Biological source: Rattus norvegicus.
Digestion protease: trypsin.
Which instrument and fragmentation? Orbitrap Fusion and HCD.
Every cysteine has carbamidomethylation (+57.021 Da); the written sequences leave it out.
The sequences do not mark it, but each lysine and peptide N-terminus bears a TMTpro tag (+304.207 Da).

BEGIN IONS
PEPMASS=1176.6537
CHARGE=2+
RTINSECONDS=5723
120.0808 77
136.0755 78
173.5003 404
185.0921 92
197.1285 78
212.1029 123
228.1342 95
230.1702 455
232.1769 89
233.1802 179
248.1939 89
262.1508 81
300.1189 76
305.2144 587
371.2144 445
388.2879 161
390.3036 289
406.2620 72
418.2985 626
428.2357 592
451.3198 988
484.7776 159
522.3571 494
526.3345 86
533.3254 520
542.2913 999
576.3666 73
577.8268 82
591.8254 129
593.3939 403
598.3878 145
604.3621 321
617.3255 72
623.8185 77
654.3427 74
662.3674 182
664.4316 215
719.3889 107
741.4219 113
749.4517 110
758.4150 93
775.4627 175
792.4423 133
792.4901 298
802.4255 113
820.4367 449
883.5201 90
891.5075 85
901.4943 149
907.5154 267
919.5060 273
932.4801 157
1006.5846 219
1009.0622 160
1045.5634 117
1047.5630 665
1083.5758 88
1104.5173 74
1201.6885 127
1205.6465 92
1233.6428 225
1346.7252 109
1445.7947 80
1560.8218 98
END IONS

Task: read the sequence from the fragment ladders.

The 2+ precursor ion, m/z 1176.6537, has neutral mass 2351.293 Da.

y series, C-terminal end first, starting from the mass of water plus a proton (19.018):
y1 451.3198: +432.3020 = K(+304.21)
y2 522.3571: +71.0373 = A
y3 593.3939: +71.0368 = A
y4 664.4316: +71.0377 = A
y5 792.4901: +128.0585 = Q
y6 907.5154: +115.0253 = D
y7 1006.5846: +99.0692 = V
Intact peptide (MH+) less the final y ion: 1345.72 = a gap, not read here

b series, N-terminal residue first, counted from a proton (1.007):
b1 418.2985: +417.2912 = L/I with the terminal +304.21
b2 533.3254: +115.0269 = D
b3 662.3674: +129.0420 = E
b4 719.3889: +57.0215 = G
b5 820.4367: +101.0478 = T
b6 919.5060: +99.0693 = V
b7 1047.5630: +128.0570 = Q
b8 1233.6428: +186.0798 = W
b9 1346.7252: +113.0824 = L/I
b10 1445.7947: +99.0695 = V
b11 1560.8218: +115.0271 = D

The sequence assigned to this spectrum is LDEGTVQWIVDQAAAK, and its computed mass is 2351.298 Da. The masses do not tell L from I, so that choice is not read from the ladders.

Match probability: 0.99
Fragment annotation:
ion	m/z
internal VQ	228.1342
whole tag	305.2144
a1+	390.3036
b1+	418.2985
y1+	451.3198
y2+	522.3571
b2+	533.3254
y3-NH3+	576.3666
y3+	593.3939
b3+	662.3674
y4+	664.4316
b4+	719.3889
y5-NH3+	775.4627
a5+	792.4423
y5+	792.4901
b5-H2O+	802.4255
b5+	820.4367
a6+	891.5075
b6-H2O+	901.4943
y6+	907.5154
b6+	919.5060
y7+	1006.5846
b7+	1047.5630
a8+	1205.6465
b8+	1233.6428
b9+	1346.7252
b10+	1445.7947
b11+	1560.8218